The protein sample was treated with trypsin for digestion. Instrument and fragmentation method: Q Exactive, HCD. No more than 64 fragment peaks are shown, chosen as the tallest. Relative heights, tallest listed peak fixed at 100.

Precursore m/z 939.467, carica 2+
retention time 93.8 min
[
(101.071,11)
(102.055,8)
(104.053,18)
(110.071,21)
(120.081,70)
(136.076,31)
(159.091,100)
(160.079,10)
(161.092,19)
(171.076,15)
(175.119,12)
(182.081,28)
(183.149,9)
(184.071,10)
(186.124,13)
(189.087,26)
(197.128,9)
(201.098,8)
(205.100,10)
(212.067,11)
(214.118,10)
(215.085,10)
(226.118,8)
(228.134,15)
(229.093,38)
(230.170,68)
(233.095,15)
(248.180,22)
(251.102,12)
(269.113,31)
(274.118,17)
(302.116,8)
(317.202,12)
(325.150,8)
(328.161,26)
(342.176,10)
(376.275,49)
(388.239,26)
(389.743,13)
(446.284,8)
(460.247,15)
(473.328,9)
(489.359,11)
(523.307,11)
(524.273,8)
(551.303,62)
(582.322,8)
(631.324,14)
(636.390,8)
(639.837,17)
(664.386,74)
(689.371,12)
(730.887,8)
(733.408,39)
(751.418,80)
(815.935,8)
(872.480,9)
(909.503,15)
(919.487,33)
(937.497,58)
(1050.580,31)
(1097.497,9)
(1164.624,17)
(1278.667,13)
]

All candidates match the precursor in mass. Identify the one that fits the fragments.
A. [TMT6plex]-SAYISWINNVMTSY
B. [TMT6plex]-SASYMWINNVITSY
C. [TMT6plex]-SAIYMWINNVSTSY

Option A: [TMT6plex]-SAYISWINNVMTSY. b and y ions matched in the spectrum: 11 for A, 5 for B and 5 for C.

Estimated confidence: 0.99
Marked peaks:
- immonium W, 159.091
- b5+, 751.418
- b4+, 664.386
- whole tag, 230.170
- b3+, 551.303
- b6+, 937.497
- b5-H2O+, 733.408
- internal NN, 229.093
- b6-H2O+, 919.487
- immonium Y, 136.076
- y2+, 269.113
- b7+, 1050.580
- y1+, 182.081
- internal TS, 189.087
- b2+, 388.239
- internal NNV, 328.161
- internal TS-CO, 161.092
- immonium M, 104.053
- b8+, 1164.624
- internal SW, 274.118
- a6+, 909.503
- internal TS-H2O, 171.076
- internal IN, 228.134
- internal MT, 233.095
- internal NV-CO, 186.124
- b9+, 1278.667
- b1+, 317.202
- y2-H2O+, 251.102
- a3+, 523.307
- internal MT-CO, 205.100
- internal NV, 214.118
- internal MT-H2O, 215.085
- internal INN, 342.176
- a4+, 636.390
- internal NN-CO, 201.098